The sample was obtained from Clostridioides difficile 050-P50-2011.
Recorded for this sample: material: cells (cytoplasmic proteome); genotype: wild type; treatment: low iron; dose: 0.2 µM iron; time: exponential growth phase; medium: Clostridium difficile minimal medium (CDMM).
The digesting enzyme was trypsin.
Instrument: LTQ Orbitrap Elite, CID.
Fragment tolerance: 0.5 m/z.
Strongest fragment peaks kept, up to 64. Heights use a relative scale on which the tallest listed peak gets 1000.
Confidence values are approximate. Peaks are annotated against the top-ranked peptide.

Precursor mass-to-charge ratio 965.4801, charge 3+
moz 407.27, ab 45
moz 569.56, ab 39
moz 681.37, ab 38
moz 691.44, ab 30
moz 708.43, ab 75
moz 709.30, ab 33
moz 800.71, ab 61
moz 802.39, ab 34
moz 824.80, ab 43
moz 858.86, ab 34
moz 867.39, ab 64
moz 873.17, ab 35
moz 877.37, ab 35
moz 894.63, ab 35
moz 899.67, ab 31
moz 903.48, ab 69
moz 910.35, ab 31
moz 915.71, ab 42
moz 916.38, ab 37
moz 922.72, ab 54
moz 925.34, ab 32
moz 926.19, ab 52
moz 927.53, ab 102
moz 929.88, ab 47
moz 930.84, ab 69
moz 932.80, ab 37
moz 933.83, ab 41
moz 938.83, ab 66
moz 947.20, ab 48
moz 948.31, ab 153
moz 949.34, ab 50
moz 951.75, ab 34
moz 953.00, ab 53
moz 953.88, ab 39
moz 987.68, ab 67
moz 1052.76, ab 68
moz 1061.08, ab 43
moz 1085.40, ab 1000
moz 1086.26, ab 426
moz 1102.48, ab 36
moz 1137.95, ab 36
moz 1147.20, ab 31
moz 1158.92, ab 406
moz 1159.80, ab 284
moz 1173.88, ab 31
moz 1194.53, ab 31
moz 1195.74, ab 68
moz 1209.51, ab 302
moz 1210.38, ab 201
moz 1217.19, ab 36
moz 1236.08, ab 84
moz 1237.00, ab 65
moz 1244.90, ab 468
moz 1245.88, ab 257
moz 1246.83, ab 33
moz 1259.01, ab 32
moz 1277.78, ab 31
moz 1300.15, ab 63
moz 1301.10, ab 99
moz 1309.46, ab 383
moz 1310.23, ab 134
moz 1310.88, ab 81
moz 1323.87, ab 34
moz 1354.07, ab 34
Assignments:
1085.40	y_19++
1158.92	y_20++
1209.51	y_21++
1244.90	y_22++
1309.46	y_23++
927.53	y_24+++
407.27	b_3
1236.08	y_22-NH3++ or y_22-H2O++
Top hit: NYEATFPVM(+15.99)YNILGQPTYVSSLKDK (confidence 90%)
PTMs: oxidation on M9
Elemental formula: C132H200N30O41S
Monoisotopic mass: 2893.4208 Da
Error: -0.8 ppm
Bonds covered: 6 of 24
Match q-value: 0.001
Stretches of unproven order: P7-K25